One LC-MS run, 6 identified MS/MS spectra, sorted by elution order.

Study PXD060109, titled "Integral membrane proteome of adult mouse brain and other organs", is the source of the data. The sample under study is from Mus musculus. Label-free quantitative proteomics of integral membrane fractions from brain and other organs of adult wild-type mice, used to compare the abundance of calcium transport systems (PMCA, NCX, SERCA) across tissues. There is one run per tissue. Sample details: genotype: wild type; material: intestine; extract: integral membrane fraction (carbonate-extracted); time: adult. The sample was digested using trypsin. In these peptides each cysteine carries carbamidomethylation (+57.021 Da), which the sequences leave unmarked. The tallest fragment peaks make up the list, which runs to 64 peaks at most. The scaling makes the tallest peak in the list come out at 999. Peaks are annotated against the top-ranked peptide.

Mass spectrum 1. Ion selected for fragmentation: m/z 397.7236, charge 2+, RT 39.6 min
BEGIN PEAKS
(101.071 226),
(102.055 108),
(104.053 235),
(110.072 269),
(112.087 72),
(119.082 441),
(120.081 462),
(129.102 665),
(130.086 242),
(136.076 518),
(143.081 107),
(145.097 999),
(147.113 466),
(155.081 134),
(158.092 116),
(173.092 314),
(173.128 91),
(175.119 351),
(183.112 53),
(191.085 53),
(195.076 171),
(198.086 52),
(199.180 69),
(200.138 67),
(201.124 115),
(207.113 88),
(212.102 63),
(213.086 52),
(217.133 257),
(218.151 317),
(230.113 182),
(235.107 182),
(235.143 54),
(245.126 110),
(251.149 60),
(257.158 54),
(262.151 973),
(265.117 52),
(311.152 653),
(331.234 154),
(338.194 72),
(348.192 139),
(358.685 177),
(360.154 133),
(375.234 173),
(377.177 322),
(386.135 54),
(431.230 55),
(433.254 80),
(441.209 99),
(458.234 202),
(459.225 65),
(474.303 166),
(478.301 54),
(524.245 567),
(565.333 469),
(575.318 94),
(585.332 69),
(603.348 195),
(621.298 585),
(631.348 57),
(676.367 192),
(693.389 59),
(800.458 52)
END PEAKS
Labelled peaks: 147.113 y_1 | 218.151 y_2 | 331.234 y_3 | 478.301 y_4 | 565.333 y_5 | 693.389 y_6 | 230.113 b_2 | 129.102 y_1-H2O | 130.086 y_1-NH3 | 200.138 y_2-H2O | 201.124 y_2-NH3 | 676.367 y_6-NH3 | 338.194 y_6-H2O++ | 212.102 b_2-H2O | 213.086 b_2-NH3 | 348.192 int SFI | 101.071 immonium Q | 120.081 immonium F
Possible peptides:
1. TQSFIAK	99%
Cleavages seen: 6 of 6

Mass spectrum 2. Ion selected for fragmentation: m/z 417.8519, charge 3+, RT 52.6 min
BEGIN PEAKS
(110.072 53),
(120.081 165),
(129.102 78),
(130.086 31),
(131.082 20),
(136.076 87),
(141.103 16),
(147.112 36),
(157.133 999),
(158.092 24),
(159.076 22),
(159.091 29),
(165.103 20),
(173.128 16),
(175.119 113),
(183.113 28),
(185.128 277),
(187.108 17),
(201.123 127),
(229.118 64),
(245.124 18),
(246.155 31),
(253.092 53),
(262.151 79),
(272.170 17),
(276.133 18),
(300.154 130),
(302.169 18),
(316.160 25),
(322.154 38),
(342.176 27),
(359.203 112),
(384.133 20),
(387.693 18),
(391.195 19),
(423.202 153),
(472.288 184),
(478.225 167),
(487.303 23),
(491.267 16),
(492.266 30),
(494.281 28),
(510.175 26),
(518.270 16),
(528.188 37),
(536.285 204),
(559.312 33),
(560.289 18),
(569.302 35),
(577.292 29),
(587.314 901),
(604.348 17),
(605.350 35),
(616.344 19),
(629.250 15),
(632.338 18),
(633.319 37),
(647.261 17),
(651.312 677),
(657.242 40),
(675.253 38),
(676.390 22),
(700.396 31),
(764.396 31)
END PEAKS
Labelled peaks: 175.119 y_1 | 262.151 y_2 | 391.195 y_3 | 478.225 y_4 | 577.292 y_5 | 253.092 b_2 | 384.133 b_3 | 528.188 b_5 | 675.253 b_6 | 158.092 y_1-NH3 | 245.124 y_2-NH3 | 510.175 b_5-H2O | 657.242 b_6-H2O | 647.261 a_6 | 110.072 immonium H | 120.081 immonium F
Possible peptides:
1. DHMGSFVSESR	99%
Cleavages seen: 8 of 10
Probably co-isolated: ALDLTM[+15.9949]R/2 at m/z 418.22, with 185.128 b_2 | 300.154 b_3 | 322.154 y_2 | 423.202 y_3 | 536.285 y_4 | 651.312 y_5 | 764.396 y_6

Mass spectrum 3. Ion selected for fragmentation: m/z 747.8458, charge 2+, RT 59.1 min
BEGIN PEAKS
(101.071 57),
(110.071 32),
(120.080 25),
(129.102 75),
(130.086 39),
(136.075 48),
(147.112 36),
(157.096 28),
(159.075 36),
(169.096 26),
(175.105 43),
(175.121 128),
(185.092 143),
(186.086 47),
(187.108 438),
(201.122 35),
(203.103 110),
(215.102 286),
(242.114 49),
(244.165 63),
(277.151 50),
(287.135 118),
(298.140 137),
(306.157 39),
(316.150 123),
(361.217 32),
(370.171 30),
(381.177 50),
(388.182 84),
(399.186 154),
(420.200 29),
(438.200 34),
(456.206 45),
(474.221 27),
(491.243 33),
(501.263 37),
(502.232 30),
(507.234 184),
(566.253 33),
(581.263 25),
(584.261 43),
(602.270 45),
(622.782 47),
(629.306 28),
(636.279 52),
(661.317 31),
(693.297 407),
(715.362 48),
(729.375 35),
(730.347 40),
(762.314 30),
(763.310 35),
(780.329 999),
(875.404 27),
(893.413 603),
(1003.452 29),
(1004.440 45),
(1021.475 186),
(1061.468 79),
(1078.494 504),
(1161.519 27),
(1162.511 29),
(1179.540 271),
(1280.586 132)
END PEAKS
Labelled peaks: 175.121 y_1 | 306.157 y_2 | 420.200 y_3 | 507.234 y_4 | 636.279 y_5 | 693.297 y_6 | 780.329 y_7 | 893.413 y_8 | 1021.475 y_9 | 1078.494 y_10 | 1179.540 y_11 | 1280.586 y_12 | 215.102 b_2 | 316.150 b_3 | 474.221 b_5 | 715.362 b_7 | 762.314 y_7-H2O | 763.310 y_7-NH3 | 875.404 y_8-H2O | 1003.452 y_9-H2O | 1004.440 y_9-NH3 | 502.232 y_9-H2O++ | 1061.468 y_10-NH3 | 1162.511 y_11-NH3 | 581.263 y_11-H2O++ | 298.140 b_3-H2O | 399.186 b_4-H2O | 456.206 b_5-H2O | 584.261 b_6-H2O | 187.108 a_2 | 159.075 int TG | 185.092 int TT-H2O | 186.086 int GQ | 201.122 int VT | 203.103 int TT | 287.135 int TGQ | 388.182 int TTGQ | 101.071 immonium Q
Possible peptides:
1. DVTTGQLSGESNMR	99%
Cleavages seen: 12 of 13

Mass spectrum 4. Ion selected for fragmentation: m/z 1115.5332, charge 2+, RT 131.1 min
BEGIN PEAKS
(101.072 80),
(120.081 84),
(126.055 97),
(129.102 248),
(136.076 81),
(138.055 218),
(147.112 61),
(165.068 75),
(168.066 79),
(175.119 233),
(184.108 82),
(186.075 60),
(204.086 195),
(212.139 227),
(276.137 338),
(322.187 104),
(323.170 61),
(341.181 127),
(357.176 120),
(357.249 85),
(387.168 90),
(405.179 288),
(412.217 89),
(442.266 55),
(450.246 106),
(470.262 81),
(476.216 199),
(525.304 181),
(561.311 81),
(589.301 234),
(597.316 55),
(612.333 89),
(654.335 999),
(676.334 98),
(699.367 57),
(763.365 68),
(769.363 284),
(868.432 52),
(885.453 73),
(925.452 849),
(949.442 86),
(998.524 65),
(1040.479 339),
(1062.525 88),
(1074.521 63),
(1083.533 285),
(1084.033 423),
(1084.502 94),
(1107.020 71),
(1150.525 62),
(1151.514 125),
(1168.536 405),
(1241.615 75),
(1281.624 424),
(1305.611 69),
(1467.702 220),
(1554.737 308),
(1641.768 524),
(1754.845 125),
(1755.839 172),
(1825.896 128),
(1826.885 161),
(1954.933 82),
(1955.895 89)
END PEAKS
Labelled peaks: 175.119 y_1 | 322.187 y_2 | 450.246 y_3 | 597.316 y_4 | 654.335 y_5 | 769.363 y_6 | 868.432 y_7 | 925.452 y_8 | 1040.479 y_9 | 1168.536 y_10 | 1281.624 y_11 | 1467.702 y_12 | 1554.737 y_13 | 1641.768 y_14 | 1754.845 y_15 | 1825.896 y_16 | 1954.933 y_17 | 276.137 b_2 | 405.179 b_3 | 476.216 b_4 | 589.301 b_5 | 676.334 b_6 | 763.365 b_7 | 949.442 b_8 | 1062.525 b_9 | 1305.611 b_11 | 1150.525 y_10-H2O | 1151.514 y_10-NH3 | 212.139 b_2-CH4SO | 341.181 b_3-CH4SO | 387.168 b_3-H2O | 412.217 b_4-CH4SO | 525.304 b_5-CH4SO | 612.333 b_6-CH4SO | 699.367 b_7-CH4SO | 998.524 b_9-CH4SO | 1241.615 b_11-CH4SO | 1083.533 precursor-CH4SO++ | 1107.020 precursor-NH3++ | 357.176 int LQD | 442.266 int KEAL | 101.072 immonium Q | 120.081 immonium F | 1084.033 precursor-CH4SO++ iso1 | 1755.839 y_15 iso1 | 1826.885 y_16 iso1
Possible peptides:
1. M[+15.9949]KEALSSWLQDGVDGFQFR	99%
Cleavages seen: 17 of 18

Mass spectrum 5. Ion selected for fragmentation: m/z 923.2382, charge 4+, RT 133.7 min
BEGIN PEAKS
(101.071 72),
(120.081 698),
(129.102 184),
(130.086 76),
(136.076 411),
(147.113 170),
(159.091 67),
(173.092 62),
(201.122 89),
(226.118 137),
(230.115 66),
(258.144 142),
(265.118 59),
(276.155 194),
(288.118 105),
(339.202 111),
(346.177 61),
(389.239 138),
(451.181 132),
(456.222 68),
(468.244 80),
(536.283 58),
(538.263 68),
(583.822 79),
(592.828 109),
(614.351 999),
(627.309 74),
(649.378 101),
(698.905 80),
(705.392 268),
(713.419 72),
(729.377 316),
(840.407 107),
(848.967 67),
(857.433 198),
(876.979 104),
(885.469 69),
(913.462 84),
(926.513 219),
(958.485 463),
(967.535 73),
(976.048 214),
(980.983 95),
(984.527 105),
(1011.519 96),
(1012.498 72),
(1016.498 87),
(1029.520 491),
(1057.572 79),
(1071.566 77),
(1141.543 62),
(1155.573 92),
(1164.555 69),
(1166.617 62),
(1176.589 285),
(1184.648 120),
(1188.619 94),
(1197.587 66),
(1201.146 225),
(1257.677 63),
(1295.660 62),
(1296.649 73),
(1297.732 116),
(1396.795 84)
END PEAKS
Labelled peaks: 147.113 y_1 | 276.155 y_2 | 389.239 y_3 | 729.377 y_6 | 857.433 y_7 | 958.485 y_8 | 1029.520 y_9 | 1176.589 y_10 | 614.351 b_5 | 713.419 b_6 | 885.469 b_8 | 984.527 b_9 | 1071.566 b_10 | 536.283 b_10++ | 1184.648 b_11 | 592.828 b_11++ | 1297.732 b_12 | 649.378 b_12++ | 1396.795 b_13 | 698.905 b_13++ | 876.979 b_17++ | 926.513 b_18++ | 976.048 b_19++ | 1057.572 b_20++ | 705.392 b_20+++ | 1201.146 b_23++ | 1257.677 b_24++ | 129.102 y_1-H2O | 130.086 y_1-NH3 | 258.144 y_2-H2O | 840.407 y_7-NH3 | 1011.519 y_9-H2O | 1012.498 y_9-NH3 | 583.822 b_11-H2O++ | 967.535 b_19-NH3++ | 173.092 int TA | 201.122 int SI | 226.118 int PQ | 230.115 int TQ | 265.118 int YT | 288.118 int TAD | 339.202 int PQI | 451.181 int YTAD | 468.244 int PQIE | 101.071 immonium Q | 120.081 immonium F | 136.076 immonium Y
Possible peptides:
1. KVKEEVGDVSILVNNAGVVYTADLFATQDPQIEK	99%
Cleavages seen: 21 of 33

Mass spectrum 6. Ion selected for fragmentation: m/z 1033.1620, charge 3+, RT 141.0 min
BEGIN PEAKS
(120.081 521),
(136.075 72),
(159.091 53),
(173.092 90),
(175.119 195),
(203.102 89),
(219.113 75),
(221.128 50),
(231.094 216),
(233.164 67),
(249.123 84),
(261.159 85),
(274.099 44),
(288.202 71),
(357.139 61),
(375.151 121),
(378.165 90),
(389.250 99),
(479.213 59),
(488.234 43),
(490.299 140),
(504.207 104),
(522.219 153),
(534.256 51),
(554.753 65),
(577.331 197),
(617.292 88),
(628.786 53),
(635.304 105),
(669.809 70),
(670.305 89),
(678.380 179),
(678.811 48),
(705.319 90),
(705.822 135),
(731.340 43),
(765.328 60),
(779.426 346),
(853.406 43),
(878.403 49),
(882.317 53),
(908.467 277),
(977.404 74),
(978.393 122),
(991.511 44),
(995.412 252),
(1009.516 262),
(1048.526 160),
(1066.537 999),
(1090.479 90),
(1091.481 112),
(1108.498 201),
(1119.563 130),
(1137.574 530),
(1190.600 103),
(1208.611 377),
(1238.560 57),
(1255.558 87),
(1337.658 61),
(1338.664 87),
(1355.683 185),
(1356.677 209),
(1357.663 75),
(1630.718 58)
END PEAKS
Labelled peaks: 175.119 y_1 | 288.202 y_2 | 389.250 y_3 | 490.299 y_4 | 577.331 y_5 | 678.380 y_6 | 779.426 y_7 | 908.467 y_8 | 1009.516 y_9 | 1066.537 y_10 | 1137.574 y_11 | 1208.611 y_12 | 1355.683 y_13 | 231.094 b_2 | 378.165 b_3 | 479.213 b_4 | 995.412 b_8 | 1108.498 b_9 | 1255.558 b_10 | 991.511 y_9-H2O | 1048.526 y_10-H2O | 1119.563 y_11-H2O | 1190.600 y_12-H2O | 1337.658 y_13-H2O | 1338.664 y_13-NH3 | 977.404 b_8-H2O | 978.393 b_8-NH3 | 1090.479 b_9-H2O | 1091.481 b_9-NH3 | 203.102 a_2 | 173.092 int TA | 219.113 int FA | 221.128 int FT-CO | 233.164 int IF-CO | 249.123 int FT | 261.159 int IF | 375.151 int TASD | 120.081 immonium F | 1356.677 y_13 iso1
Possible peptides:
1. TEFTCENLIFTASDLFAAGTETTSTTLR	99%
Cleavages seen: 19 of 27